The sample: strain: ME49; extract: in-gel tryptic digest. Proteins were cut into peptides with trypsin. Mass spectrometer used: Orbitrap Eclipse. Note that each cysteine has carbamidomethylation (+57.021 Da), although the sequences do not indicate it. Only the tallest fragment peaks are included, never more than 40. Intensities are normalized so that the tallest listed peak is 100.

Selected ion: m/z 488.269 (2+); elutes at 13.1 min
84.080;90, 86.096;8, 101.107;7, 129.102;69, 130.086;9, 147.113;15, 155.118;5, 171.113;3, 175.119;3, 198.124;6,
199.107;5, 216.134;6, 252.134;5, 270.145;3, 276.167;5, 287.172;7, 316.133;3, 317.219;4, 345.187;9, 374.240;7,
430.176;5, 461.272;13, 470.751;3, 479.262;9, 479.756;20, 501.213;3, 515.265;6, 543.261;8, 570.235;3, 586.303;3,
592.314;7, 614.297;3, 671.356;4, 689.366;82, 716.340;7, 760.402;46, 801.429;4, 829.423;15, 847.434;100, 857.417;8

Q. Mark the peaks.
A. {"84.08": "Imm-K-NH3", "86.10": "Imm-L/I", "101.11": "a1", "129.10": "y1-H2O", "130.09": "y1-NH3", "147.11": "y1", "171.11": "internal GI", "198.12": "b2-H2O", "199.11": "b2-NH3", "216.13": "b2", "270.15": "b3-NH3", "287.17": "b3", "316.13": "internal PMS", "317.22": "y3", "345.19": "y7^2+", "374.24": "y4", "430.18": "internal PMSGG", "461.27": "y5", "479.26": "precursor-H2O^2+", "479.76": "precursor-NH3^2+", "515.27": "b5", "543.26": "internal PMSGGI", "592.31": "y6", "671.36": "y7-H2O", "689.37": "y7", "716.34": "b8", "760.40": "y8", "801.43": "a9", "829.42": "b9", "847.43": "y9"}

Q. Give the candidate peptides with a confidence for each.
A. KSAPMSGGIK [99%]